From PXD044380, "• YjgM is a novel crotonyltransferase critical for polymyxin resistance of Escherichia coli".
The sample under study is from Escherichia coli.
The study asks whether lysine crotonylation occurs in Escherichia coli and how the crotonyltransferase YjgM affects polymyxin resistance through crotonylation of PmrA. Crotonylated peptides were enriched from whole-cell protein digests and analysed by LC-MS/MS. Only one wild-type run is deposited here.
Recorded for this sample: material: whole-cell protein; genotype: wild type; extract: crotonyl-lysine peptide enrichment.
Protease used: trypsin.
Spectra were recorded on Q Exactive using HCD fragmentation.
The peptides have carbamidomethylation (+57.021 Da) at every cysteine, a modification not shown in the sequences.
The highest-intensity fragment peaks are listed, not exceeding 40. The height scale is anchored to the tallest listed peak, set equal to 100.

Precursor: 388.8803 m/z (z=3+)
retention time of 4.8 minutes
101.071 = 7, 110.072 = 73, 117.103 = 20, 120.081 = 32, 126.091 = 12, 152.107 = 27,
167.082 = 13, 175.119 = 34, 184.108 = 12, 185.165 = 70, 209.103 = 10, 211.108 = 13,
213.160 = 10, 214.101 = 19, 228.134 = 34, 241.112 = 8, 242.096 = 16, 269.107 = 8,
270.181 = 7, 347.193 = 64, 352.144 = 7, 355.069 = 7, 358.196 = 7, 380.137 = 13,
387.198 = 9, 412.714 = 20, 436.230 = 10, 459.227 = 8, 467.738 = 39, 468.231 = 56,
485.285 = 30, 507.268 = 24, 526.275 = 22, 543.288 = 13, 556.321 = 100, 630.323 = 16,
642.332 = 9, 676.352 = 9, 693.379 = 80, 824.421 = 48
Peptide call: IVQMHANK[+68.0262]R
Match confidence: 0.99
Calculated monoisotopic mass: 1163.6233 Da | Backbone bonds with an ion: 7 of 8 | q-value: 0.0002 | Protein match: Elongation factor G (fusA, P0A6N0) | Protein positions: 363-371 | Organism: Escherichia coli | Observed mass: 1163.619 Da
Ion assignments: 175.119 y1+, 485.285 y3+, 556.321 y4+, 693.379 y5+, 347.193 y5++, 824.421 y6+, 412.714 y6++, 526.275 y8++, 213.160 b2+, 676.352 y5-NH3+, 468.231 y7-NH3++, 185.165 a2+, 209.103 internal-HA, 228.134 internal-VQ, 241.112 internal-MH-CO, 269.107 internal-MH, 101.071 Q immonium, 110.072 H immonium